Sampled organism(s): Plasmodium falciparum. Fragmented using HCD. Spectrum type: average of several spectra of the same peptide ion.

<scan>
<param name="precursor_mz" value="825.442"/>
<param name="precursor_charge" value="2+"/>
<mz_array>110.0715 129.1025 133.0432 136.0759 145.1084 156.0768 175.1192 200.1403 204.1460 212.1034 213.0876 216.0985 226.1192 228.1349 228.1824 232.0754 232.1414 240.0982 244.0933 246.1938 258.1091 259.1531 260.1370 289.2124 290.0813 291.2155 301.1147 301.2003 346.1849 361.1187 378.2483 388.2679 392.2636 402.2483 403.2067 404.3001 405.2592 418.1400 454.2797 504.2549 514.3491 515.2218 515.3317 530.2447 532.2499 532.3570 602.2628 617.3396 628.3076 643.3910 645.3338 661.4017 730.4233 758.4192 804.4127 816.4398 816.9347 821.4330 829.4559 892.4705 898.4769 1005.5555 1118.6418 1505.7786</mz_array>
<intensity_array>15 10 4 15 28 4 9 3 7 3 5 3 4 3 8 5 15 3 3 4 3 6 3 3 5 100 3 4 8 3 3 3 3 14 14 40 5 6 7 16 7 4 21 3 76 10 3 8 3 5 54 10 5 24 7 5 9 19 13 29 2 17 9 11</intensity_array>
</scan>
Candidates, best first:
#1 (itraq4)-SNGELLAC(cam)EQIK(itraq4) (99%)
Modifications: an iTRAQ 4-plex tag on the N-terminus, carbamidomethylation on C8 and an iTRAQ 4-plex tag on K12 | Elemental formula: C64[13C]6H120N18[15N]2O23S | Matched intensity: 79% | Bond coverage: 11 of 11 | Residues the ladder does not order: none
Peaks accounted for: 291.2155 [y1] | 404.3001 [y2] | 532.3570 [y3] | 661.4017 [y4] | 821.4330 [y5] | 892.4705 [y6] | 1005.5555 [y7] | 1118.6418 [y8] | 232.1414 [b1] | 346.1849 [b2] | 403.2067 [b3] | 532.2499 [b4] | 645.3338 [b5] | 758.4192 [b6] | 829.4559 [b7] | 514.3491 [y3-H2O] | 515.3317 [y3-NH3] | 643.3910 [y4-H2O] | 804.4127 [y5-NH3] | 515.2218 [b4-NH3] | 628.3076 [b5-NH3] | 204.1460 [a1] | 504.2549 [a4] | 617.3396 [a5] | 730.4233 [a6] | 816.4398 [prec-H2O++] | 816.9347 [prec-NH3++] | 232.0754 [internal AC(cam)] | 240.0982 [internal EQ-H2O] | 258.1091 [internal EQ] | 290.0813 [internal C(cam)E] | 301.1147 [internal NGE] | 361.1187 [internal AC(cam)E] | 418.1400 [internal C(cam)EQ] | 133.0432 [imm C(cam)] | 145.1084 [intact tag]